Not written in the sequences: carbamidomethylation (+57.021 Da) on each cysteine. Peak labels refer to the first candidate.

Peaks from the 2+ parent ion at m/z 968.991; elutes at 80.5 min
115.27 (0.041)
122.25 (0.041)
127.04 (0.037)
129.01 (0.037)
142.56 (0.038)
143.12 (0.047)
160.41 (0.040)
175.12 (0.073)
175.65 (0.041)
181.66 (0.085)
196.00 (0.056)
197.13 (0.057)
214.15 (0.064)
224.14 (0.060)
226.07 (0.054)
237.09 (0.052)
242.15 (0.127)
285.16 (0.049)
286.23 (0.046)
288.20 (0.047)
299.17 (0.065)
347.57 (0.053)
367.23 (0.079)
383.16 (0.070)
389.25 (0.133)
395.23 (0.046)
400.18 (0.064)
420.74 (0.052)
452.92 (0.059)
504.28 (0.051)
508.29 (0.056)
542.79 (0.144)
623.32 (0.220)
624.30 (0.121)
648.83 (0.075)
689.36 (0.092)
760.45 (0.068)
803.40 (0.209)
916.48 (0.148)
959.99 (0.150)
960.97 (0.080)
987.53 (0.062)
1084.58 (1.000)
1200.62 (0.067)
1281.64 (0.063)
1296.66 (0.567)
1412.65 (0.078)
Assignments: y1 at 175.12, y2 at 288.20, y3 at 389.25, y4 at 504.28, y6 at 689.36, y7 at 803.40, y8 at 916.48, y9 at 987.53, y10 at 1084.58, y10^2+ at 542.79, y12 at 1296.66, y12^2+ at 648.83, b2 at 242.15, b3 at 299.17, b2-18 at 224.14, b4-17 at 395.23, b5-18 at 508.29, b6-18 at 623.32, b6-17 at 624.30, a2 at 214.15, parent-18^2+ at 959.99, int. GLN at 285.16, int. GLND at 400.18
Peptide: QLGLNDPDPALNNADTIR
Assignment confidence: 0.99
Calculated monoisotopic mass: 1935.9650 Da
Explained intensity: 73%
Bond coverage: 12 of 17
Protein: Phenolphthiocerol/phthiocerol polyketide synthase subunit D (ppsD, P9WQE3)
Protein's organism: Mycobacterium tuberculosis

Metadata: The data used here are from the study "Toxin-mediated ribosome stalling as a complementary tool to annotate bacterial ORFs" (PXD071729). Material from Mycobacterium tuberculosis H37Rv was analysed. Digestion: trypsin. Acquired on Orbitrap Eclipse.